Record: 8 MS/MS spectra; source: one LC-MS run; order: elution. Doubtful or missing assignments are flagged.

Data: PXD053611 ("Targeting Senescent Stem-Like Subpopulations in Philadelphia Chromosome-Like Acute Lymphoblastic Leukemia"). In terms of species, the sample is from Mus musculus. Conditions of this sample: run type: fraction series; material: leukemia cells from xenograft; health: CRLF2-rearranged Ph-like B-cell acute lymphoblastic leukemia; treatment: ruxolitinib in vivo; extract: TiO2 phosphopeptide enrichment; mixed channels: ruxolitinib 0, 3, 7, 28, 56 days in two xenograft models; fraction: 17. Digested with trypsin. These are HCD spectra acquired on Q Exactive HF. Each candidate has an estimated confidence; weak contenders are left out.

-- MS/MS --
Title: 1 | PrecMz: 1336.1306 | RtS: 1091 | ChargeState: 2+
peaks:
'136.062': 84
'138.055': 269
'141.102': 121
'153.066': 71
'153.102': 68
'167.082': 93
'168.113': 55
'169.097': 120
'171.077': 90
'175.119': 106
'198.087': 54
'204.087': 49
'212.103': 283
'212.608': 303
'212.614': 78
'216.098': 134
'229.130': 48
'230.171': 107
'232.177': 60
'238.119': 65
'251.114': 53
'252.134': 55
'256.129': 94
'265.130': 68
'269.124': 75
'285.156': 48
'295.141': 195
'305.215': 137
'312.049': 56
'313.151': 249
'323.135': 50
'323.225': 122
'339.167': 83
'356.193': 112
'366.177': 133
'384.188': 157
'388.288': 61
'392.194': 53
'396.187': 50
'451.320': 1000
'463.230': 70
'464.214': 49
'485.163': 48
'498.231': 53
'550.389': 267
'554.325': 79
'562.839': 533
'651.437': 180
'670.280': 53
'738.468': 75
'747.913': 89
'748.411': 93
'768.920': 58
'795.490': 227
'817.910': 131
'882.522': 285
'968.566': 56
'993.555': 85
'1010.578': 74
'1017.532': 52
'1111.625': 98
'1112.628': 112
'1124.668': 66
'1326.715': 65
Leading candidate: [TMTpro]-PAS[Phospho]GANGDGSM[Oxidation]SQTQSGSTVK[TMTpro]
Match confidence: 50%
Also possible: [TMTpro]-PASGANGDGS[Phospho]M[Oxidation]SQTQSGSTVK[TMTpro] (prob. 35%); [TMTpro]-P[Oxidation]AS[Phospho]GANGDGSMSQTQSGSTVK[TMTpro] (prob. 5%)
Same sequence; the site is what is uncertain.
Identified fragments, assuming the first:
m/z 451.320: y1
m/z 882.522: y6
m/z 550.389: y2
m/z 795.490: y5
m/z 651.437: y3
m/z 305.215: tag ion
m/z 1112.628: y8 M+1
m/z 1111.625: y8
m/z 993.555: y7-NH3
m/z 738.468: y4
m/z 1010.578: y7
m/z 1326.715: y10

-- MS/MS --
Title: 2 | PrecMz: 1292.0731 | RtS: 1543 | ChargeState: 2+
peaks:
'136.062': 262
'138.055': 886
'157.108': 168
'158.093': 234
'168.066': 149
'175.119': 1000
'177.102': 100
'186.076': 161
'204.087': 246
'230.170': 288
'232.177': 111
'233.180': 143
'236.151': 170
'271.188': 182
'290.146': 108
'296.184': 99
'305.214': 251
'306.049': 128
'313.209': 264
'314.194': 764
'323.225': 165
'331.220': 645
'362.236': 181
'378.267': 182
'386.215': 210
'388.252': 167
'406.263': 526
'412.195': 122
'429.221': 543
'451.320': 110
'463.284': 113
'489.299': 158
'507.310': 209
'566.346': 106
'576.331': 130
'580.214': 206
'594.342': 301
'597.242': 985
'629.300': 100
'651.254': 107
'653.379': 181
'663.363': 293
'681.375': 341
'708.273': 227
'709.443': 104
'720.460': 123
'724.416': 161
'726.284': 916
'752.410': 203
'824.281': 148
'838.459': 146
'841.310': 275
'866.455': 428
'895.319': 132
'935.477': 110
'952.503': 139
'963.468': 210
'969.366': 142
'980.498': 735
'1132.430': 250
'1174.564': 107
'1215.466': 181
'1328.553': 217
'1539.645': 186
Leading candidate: [TMTpro]-TTSSANNPNLM[Oxidation]YQDEC[Trioxidation]DRR
Match confidence: 85%
Precursor error: +0.7 ppm | Backbone bonds with an ion: 14 of 18
Identified fragments:
m/z 175.119: y1
m/z 597.242: y4
m/z 726.284: y5
m/z 314.194: y2-NH3
m/z 980.498: b7
m/z 331.220: y2
m/z 429.221: y3-NH3
m/z 406.263: b1
m/z 866.455: b6
m/z 681.375: b4
m/z 594.342: b3
m/z 663.363: b4-H2O
m/z 841.310: y6
m/z 313.209: y2-H2O
m/z 305.214: tag ion
m/z 1132.430: y8
m/z 158.093: y1-NH3
m/z 708.273: y5-H2O
m/z 1328.553: y10-CH4SO
m/z 963.468: b7-NH3
m/z 507.310: b2
m/z 580.214: y4-NH3
m/z 752.410: b5
m/z 1539.645: y12-CH4SO
m/z 378.267: a1
m/z 1215.466: y9-CH4SO
m/z 653.379: a4
m/z 157.108: y1-H2O
m/z 724.416: a5
m/z 489.299: b2-H2O
m/z 824.281: y6-NH3
m/z 838.459: a6
m/z 969.366: y7
m/z 952.503: a7
m/z 576.331: b3-H2O
m/z 1174.564: b9-NH3
m/z 566.346: a3

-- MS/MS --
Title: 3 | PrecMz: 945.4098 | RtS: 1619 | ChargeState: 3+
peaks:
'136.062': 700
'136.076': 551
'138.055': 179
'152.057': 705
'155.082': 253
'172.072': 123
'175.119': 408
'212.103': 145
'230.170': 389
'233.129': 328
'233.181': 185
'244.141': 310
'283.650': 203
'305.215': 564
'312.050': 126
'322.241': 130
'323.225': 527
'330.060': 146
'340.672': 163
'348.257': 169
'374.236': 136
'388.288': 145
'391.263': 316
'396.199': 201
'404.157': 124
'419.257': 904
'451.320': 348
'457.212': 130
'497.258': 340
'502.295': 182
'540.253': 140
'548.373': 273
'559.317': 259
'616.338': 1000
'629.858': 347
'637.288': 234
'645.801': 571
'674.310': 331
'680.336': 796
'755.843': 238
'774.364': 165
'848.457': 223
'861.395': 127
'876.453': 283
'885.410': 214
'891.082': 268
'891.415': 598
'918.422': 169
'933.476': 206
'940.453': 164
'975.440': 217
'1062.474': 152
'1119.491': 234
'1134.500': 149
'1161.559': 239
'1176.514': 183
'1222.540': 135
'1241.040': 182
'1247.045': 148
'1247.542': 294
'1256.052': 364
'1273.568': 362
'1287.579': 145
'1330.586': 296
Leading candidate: [TMTpro]-NM[Oxidation]GGPYGGGNYGPGGSGGSGGYGGRS[Phospho]R isolated at M+1
Match confidence: 85%
Backbone bonds with an ion: 4 of 26
Identified fragments:
m/z 616.338: b4-CH4SO
m/z 419.257: b1
m/z 680.336: b4
m/z 645.801: y15-H3PO4 2+
m/z 305.215: tag ion
m/z 136.076: imm Y
m/z 175.119: y1
m/z 674.310: y16-H3PO4 2+
m/z 391.263: a1
m/z 244.141: y2-H3PO4
m/z 876.453: b6-CH4SO
m/z 559.317: b3-CH4SO
m/z 1161.559: b10-CH4SO
m/z 755.843: y17-H3PO4 2+
m/z 933.476: b7-CH4SO
m/z 396.199: y8-H3PO4 2+
m/z 502.295: b2-CH4SO
m/z 940.453: b6
m/z 212.103: int(GGP)
m/z 540.253: y12-H3PO4 2+
m/z 172.072: int(GGG)

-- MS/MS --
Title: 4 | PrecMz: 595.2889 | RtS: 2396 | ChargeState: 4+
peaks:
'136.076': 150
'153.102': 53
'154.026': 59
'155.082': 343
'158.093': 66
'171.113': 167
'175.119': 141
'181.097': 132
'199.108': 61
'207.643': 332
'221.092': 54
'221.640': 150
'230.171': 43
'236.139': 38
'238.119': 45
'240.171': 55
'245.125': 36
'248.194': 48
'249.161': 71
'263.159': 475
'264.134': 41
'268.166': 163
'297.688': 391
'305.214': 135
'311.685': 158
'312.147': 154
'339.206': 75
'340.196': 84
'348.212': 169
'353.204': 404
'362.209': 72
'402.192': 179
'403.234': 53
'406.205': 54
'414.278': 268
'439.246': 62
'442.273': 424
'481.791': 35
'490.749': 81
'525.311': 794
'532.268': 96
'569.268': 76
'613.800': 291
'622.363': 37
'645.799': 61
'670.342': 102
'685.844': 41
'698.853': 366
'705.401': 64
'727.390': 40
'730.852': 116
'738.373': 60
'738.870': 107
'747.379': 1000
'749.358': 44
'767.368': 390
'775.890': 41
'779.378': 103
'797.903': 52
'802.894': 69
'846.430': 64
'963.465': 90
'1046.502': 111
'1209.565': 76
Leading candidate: [TMTpro]-HT[Phospho]PTPGIYM[Oxidation]GRPTYGSSR
Match confidence: 98%
Precursor error: +2.3 ppm | Backbone bonds with an ion: 10 of 17
Identified fragments:
m/z 747.379: y14-CH4SO 2+
m/z 525.311: b2-H3PO4
m/z 263.159: b2-H3PO4 2+
m/z 442.273: b1
m/z 767.368: y7
m/z 698.853: y13-CH4SO 2+
m/z 155.082: int(PG)
m/z 613.800: y11-CH4SO 2+
m/z 414.278: a1
m/z 402.192: b4-H2O 2+
m/z 171.113: int(GI)
m/z 268.166: int(PGI)
m/z 311.685: b3-H3PO4 2+
m/z 312.147: b2 2+
m/z 136.076: imm Y
m/z 221.640: b1 2+
m/z 175.119: y1
m/z 305.214: tag ion
m/z 181.097: int(PT-H2O)
m/z 730.852: y13 2+
m/z 779.378: y14 2+
m/z 963.465: y9-NH3
m/z 490.749: y9 2+
m/z 569.268: y5
m/z 362.209: b4-H3PO4 2+
m/z 158.093: y1-NH3
m/z 439.246: b6-H3PO4 2+
m/z 199.108: int(PT)
m/z 645.799: y11 2+
m/z 406.205: y4
m/z 221.092: int(YG)
m/z 749.358: y7-H2O
m/z 622.363: b3-H3PO4
m/z 245.125: y2-NH3

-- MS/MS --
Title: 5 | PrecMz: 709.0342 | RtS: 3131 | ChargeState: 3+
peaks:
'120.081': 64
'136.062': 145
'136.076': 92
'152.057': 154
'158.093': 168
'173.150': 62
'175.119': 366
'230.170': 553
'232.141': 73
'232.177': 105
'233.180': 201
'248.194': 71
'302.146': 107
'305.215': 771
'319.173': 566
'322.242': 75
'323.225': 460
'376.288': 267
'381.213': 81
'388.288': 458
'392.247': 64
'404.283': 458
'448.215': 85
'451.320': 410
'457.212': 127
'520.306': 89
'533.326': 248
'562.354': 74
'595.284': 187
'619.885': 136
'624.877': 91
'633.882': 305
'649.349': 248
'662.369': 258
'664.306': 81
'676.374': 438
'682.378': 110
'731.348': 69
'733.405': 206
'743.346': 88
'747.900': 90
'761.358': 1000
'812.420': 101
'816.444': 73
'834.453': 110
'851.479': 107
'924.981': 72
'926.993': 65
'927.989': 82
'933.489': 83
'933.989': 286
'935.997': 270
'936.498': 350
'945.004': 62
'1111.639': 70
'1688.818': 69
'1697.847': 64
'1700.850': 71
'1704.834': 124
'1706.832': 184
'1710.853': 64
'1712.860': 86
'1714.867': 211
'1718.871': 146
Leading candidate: [TMTpro]-VEQ[Deamidated]AT[Phospho]K[TMTpro]PSFESGR
Match confidence: 80%
Identified fragments:
m/z 761.358: y7-H2O
m/z 305.215: tag ion
m/z 319.173: y3
m/z 404.283: b1
m/z 676.374: prec-H3PO4 3+
m/z 175.119: y1
m/z 376.288: a1
m/z 662.369: b3
m/z 533.326: b2
m/z 733.405: b4
m/z 595.284: y5
m/z 158.093: y1-NH3
m/z 302.146: y3-NH3
m/z 812.420: y12-H3PO4 2+
m/z 624.877: b6-H3PO4 2+
m/z 747.900: y11-H3PO4 2+
m/z 448.215: y4
m/z 664.306: y6-H2O
m/z 232.141: y2
m/z 816.444: b5-H3PO4
m/z 926.993: b12-H3PO4 2+
m/z 120.081: imm F

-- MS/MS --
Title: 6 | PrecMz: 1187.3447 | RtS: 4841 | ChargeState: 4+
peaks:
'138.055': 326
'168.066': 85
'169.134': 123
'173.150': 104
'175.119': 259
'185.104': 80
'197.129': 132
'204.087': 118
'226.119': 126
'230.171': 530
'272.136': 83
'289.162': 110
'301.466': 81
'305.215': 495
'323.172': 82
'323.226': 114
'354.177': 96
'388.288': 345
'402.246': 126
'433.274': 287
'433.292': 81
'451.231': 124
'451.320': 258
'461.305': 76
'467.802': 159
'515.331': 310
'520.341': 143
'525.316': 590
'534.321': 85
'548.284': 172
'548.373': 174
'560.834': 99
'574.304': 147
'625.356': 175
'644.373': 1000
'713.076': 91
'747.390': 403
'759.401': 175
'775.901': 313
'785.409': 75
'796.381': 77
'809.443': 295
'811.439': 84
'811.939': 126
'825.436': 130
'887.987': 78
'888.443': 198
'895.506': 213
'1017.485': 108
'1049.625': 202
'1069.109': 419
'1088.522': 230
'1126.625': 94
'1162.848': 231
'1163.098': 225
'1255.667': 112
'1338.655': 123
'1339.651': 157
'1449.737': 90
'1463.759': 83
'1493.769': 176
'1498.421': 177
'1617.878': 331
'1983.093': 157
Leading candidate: [TMTpro]-QK[TMTpro]S[Phospho]DAEEDGVTGSQDEEDSK[TMTpro]PK[TMTpro]AEEDEILNR isolated at M+1
Match confidence: 99%
Backbone bonds with an ion: 17 of 30
Identified fragments:
m/z 644.373: y5
m/z 525.316: b4-H3PO4 2+
m/z 305.215: tag ion
m/z 1069.109: y13 2+
m/z 747.390: b8-H3PO4 2+
m/z 1617.878: y11
m/z 775.901: b9-H3PO4 2+
m/z 515.331: y4
m/z 809.443: y11 2+
m/z 433.274: b1
m/z 175.119: y1
m/z 1088.522: y9
m/z 1049.625: b4-H3PO4
m/z 888.443: y7
m/z 1493.769: b8-H3PO4
m/z 625.356: b6-H3PO4 2+
m/z 759.401: y6
m/z 467.802: b3-H3PO4 2+
m/z 574.304: b4 2+
m/z 520.341: int(SK[TMTpro])
m/z 825.436: b10-H3PO4 2+
m/z 402.246: y3
m/z 1255.667: y16 2+
m/z 289.162: y2
m/z 1017.485: y8
m/z 560.834: b5-H3PO4 2+
m/z 1126.625: y14 2+
m/z 713.076: y13 3+
m/z 272.136: y2-NH3
m/z 433.292: b2 2+
m/z 796.381: b8 2+

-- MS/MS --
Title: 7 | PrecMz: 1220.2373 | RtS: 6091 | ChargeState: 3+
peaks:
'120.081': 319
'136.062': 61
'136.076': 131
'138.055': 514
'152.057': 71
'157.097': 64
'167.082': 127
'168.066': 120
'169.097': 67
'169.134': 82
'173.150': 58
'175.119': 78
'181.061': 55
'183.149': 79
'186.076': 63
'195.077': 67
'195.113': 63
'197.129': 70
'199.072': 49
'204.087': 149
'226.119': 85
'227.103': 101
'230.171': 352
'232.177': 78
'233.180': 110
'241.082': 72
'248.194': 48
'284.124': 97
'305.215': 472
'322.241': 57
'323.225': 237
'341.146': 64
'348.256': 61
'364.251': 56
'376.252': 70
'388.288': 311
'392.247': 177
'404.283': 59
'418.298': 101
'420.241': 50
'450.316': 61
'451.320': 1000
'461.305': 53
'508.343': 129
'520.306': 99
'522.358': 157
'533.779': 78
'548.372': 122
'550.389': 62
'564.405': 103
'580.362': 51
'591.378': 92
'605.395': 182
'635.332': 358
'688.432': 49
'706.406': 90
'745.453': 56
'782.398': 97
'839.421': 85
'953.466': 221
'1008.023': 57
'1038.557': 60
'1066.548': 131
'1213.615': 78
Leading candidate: [TMTpro]-SQDFGNLFSFPSYSQK[TMTpro]S[Phospho]EDDS[Phospho]AK[TMTpro] isolated at M+2
Match confidence: 25%
Also possible: [TMTpro]-SQDFGNLFSFPSYS[Phospho]QK[TMTpro]SEDDS[Phospho]AK[TMTpro] isolated at M+2 (prob. 20%); [TMTpro]-SQDFGNLFSFPSY[Phospho]SQK[TMTpro]SEDDS[Phospho]AK[TMTpro] isolated at M+2 (prob. 15%); [TMTpro]-SQDFGNLFS[Phospho]FPSYSQK[TMTpro]SEDDS[Phospho]AK[TMTpro] isolated at M+2 (prob. 15%)
Same sequence; the site is what is uncertain.
Identified fragments, assuming the first:
m/z 451.320: y1
m/z 305.215: tag ion
m/z 635.332: b3
m/z 120.081: imm F
m/z 953.466: b6
m/z 392.247: b1
m/z 522.358: y2
m/z 1066.548: b7
m/z 136.076: imm Y
m/z 520.306: b2
m/z 782.398: b4
m/z 591.378: y3-H3PO4
m/z 706.406: y4-H3PO4
m/z 839.421: b5
m/z 1213.615: b8
m/z 1038.557: a7
m/z 364.251: a1

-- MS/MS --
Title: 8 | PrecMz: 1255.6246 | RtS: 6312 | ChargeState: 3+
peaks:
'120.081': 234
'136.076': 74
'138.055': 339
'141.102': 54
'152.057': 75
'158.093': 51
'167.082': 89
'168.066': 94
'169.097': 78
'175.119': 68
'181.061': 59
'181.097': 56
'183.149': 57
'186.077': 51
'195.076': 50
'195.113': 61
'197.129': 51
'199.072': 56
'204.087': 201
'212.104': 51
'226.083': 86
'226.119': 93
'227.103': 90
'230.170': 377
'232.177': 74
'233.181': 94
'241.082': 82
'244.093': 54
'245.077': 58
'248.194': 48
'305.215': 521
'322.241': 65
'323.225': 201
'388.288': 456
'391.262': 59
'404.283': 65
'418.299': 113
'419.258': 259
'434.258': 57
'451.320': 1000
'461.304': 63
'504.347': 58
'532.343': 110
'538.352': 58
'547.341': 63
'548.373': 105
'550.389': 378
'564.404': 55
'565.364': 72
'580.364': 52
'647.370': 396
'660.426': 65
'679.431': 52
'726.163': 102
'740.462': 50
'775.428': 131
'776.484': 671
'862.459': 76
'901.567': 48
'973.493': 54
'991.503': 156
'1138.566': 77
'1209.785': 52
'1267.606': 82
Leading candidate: [TMTpro]-NIDQSEFEGFS[Phospho]FVNS[Phospho]EFLK[TMTpro]PEVK[TMTpro] isolated at M+2
Match confidence: 95%
Also possible: [TMTpro]-NIDQSEFEGFS[Phospho]FVN[Deamidated]S[Phospho]EFLK[TMTpro]PEVK[TMTpro] isolated at M+1 (prob. 5%)
A deamidated peptide is hard to tell from a heavier isotope of the unmodified one.
Backbone bonds with an ion: 12 of 22 | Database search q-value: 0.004
Identified fragments, assuming the first:
m/z 451.320: y1
m/z 776.484: y4
m/z 305.215: tag ion
m/z 647.370: b3
m/z 550.389: y2
m/z 419.258: b1
m/z 120.081: imm F
m/z 991.503: b6
m/z 775.428: b4
m/z 532.343: b2
m/z 227.103: int(PE)
m/z 1267.606: b8
m/z 1138.566: b7
m/z 862.459: b5
m/z 391.262: a1
m/z 504.347: a2
m/z 973.493: b6-H2O
m/z 244.093: int(DQ)
m/z 679.431: y3